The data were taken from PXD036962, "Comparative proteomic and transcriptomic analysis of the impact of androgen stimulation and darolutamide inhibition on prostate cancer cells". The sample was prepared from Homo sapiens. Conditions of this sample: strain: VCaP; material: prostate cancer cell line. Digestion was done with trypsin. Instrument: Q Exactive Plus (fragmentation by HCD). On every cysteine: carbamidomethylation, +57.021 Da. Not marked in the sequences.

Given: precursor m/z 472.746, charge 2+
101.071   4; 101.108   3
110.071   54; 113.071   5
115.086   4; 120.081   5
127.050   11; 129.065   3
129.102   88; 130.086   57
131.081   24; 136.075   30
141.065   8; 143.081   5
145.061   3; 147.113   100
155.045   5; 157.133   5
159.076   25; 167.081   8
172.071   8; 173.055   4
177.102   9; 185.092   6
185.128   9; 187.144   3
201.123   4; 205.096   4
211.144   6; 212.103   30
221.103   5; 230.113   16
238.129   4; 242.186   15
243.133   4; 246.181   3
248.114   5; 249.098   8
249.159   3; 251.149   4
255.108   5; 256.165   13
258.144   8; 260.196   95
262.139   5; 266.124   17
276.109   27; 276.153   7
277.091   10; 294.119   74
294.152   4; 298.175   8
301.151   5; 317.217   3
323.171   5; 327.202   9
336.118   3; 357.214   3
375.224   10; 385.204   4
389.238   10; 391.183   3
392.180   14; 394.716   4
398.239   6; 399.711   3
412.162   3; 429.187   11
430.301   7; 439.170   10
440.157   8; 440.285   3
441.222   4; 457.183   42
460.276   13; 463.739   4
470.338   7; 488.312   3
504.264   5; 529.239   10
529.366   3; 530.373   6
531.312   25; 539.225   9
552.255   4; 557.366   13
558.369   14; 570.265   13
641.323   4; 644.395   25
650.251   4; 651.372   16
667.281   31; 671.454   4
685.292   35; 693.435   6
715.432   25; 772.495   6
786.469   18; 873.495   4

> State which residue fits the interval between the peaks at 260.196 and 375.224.
The gap is 115.028, which matches aspartate (D), residue mass 115.027.

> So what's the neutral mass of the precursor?
The calculation (m/z − 1.00728) × 2 returns 943.477 Da.

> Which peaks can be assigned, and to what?
147.113 y1 +K, 260.196 y2 +L, 375.224 y3 +D, 651.372 y5 +YI, 394.716 y6²⁺ +H, 294.119 b2 +[Formyl]-QH, 457.183 b3 +Y, 570.265 b4 +I, 685.292 b5 +D, 129.102 y1-H2O, 130.086 y1-NH3, 242.186 y2-H2O, 357.214 y3-H2O, 276.109 b2-H2O, 277.091 b2-NH3, 439.170 b3-H2O, 440.157 b3-NH3, 552.255 b4-H2O, 667.281 b5-H2O, 391.183 b6-NH3²⁺, 129.065 a1, 266.124 a2, 429.187 a3, 463.739 precursor-H2O²⁺, 392.180 int(YID), 529.239 int(HYID), 101.071 imm. Q, 101.108 imm. K, 110.071 imm. H, 136.075 imm. Y

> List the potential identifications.
[Formyl]-QHYIDLK (prob. 90%)